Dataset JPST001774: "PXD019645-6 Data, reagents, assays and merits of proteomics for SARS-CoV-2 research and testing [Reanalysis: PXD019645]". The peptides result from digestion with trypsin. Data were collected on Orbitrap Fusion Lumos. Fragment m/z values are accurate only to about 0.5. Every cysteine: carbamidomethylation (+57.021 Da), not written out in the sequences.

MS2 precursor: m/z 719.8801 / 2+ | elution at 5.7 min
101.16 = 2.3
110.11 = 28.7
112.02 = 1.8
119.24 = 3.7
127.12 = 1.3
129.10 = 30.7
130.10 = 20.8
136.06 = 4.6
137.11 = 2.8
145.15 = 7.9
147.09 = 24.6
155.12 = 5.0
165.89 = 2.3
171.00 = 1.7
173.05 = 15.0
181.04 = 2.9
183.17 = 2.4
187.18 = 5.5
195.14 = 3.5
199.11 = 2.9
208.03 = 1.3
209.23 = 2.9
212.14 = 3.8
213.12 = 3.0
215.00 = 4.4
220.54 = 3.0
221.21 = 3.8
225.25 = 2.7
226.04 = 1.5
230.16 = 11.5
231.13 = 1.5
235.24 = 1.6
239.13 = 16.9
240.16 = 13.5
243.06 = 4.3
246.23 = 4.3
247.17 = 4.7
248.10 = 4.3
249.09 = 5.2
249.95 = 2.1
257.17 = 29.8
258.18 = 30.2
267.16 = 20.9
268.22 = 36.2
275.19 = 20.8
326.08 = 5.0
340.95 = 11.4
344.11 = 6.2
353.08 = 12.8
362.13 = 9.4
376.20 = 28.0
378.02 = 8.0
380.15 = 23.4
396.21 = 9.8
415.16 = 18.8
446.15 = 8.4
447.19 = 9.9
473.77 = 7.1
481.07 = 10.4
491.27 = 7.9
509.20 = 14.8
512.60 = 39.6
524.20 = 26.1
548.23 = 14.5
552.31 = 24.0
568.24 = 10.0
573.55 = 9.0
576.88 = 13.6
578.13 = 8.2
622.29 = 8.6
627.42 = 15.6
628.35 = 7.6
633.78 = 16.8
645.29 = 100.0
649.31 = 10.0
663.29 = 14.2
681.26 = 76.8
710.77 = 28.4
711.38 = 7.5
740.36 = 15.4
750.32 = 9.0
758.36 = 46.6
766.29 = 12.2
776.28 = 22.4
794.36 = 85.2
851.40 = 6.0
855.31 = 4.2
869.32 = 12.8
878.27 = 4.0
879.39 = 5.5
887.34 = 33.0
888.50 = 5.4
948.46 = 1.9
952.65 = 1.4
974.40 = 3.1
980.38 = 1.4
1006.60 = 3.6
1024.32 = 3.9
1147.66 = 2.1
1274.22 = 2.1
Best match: ATIEHELPTATQK, 99%
Molecular formula: C62H103N17O22
Calculated monoisotopic mass: 1437.7464 Da
Cleavages seen: 10 of 12
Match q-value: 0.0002
Measured neutral mass: 1437.746 Da
Order not fixed by the main ion series: A1-T2, I3-E4
Identified fragments: 110.11 = immonium H; 129.10 = y1-H2O; 145.15 = a2; 147.09 = y1; 155.12 = b2-H2O; 173.05 = b2; 257.17 = y2-H2O; 258.18 = a3; 268.22 = b3-H2O; 275.19 = y2; 376.20 = y3; 380.15 = y7++; 415.16 = b4; 446.15 = b8++; 447.19 = y4; 512.60 = y9++; 524.20 = a5; 548.23 = y5; 552.31 = b5; 633.78 = y11++; 645.29 = y6; 663.29 = b6-H2O; 681.26 = b6; 710.77 = p-H2O++; 740.36 = y7-H2O; 758.36 = y7; 776.28 = b7-H2O; 794.36 = b7; 887.34 = y8; 888.50 = y8 isotope; 974.40 = b9-H2O; 1006.60 = y9-H2O